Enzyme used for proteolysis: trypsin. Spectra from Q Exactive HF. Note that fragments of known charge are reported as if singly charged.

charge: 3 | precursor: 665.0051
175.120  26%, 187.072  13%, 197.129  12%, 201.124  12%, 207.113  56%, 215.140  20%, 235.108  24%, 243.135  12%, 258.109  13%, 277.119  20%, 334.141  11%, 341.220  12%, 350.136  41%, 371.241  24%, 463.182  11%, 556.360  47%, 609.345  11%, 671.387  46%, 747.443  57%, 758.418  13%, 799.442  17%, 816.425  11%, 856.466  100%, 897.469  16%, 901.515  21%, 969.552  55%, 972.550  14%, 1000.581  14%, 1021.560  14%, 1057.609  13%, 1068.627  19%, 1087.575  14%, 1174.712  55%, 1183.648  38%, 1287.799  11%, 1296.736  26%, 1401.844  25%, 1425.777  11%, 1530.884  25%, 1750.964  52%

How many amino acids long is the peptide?
Its length is 18 residues.

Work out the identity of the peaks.
175.120: y1
187.072: int. AD
197.129: int. PV
207.113: a2
215.140: int. EL-CO
235.108: b2
243.135: int. EL
258.109: int. ADA
277.119: int. FE
334.141: int. DAF
350.136: b3
371.241: y3
463.182: int. DAFE
556.360: y5
671.387: y6
799.442: y7
856.466: y8
969.552: y9
1068.627: y10
1183.648: y11
1296.736: y12
1425.777: y13

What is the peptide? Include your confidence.
  YADAFELDVLGQN(deam)GKPVR - 99%

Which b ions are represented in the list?
b2 and b3.

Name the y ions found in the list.
y1, y3, y5, y6, y7, y8, y9, y10, y11, y12 and y13.

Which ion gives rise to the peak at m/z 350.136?
m/z 350.136 corresponds to b3, i.e. the first 3 residues (YAD), charge 1+.

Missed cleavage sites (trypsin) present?
No missed sites.